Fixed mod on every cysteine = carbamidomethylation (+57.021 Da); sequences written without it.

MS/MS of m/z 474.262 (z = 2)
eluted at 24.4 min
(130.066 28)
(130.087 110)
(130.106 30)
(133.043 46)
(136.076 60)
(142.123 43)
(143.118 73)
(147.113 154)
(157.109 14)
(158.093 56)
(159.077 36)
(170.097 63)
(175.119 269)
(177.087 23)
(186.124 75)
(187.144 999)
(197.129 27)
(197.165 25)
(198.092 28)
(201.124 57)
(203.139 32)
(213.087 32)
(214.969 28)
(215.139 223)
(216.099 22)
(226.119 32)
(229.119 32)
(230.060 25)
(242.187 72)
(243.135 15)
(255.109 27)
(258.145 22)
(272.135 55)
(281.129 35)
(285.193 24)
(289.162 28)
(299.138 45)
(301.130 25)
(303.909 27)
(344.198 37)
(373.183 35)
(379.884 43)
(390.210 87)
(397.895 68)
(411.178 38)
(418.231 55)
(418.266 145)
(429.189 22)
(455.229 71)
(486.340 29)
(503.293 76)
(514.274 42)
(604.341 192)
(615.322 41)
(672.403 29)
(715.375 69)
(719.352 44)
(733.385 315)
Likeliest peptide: TLETITNR, probability 99%
Mods: none
Chemical formula: C39H70N12O15
Theoretical neutral mass: 946.5084 Da
Share of listed intensity explained: 56%
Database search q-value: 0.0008
From protein: Sushi, von Willebrand factor type A, EGF and pentraxin domain-containing protein 1 (SVEP1, F6Z058)
Protein's organism: Equus caballus
Measured neutral mass: 946.509 Da
Order not fixed by the main ion series: T1-L2
Annotation: 175.119: y1; 289.162: y2; 390.210: y3; 503.293: y4; 604.341: y5; 733.385: y6; 215.139: b2; 157.109: y1-H2O; 158.093: y1-NH3; 272.135: y2-NH3; 373.183: y3-NH3; 715.375: y6-H2O; 197.129: b2-H2O; 187.144: a2; 216.099: internal-TN; 243.135: internal-LE

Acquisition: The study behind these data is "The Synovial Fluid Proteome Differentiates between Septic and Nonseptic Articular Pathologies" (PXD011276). In terms of species, the sample is from Equus caballus. The study profiles the equine synovial fluid proteome to find protein markers that separate septic from non-septic joint disease, and osteoarthritis from osteochondrosis. Synovial fluid from clinically diagnosed horses and from healthy abattoir joints was compared by label-free quantitative proteomics. The runs here cover the healthy, osteoarthritis and osteochondrosis groups. Sample conditions: material: synovial fluid; health: osteochondrosis; extract: ProteoMiner low-abundance protein enrichment, on-bead tryptic digest. Digestion enzyme: trypsin. The measurements were made on Q Exactive.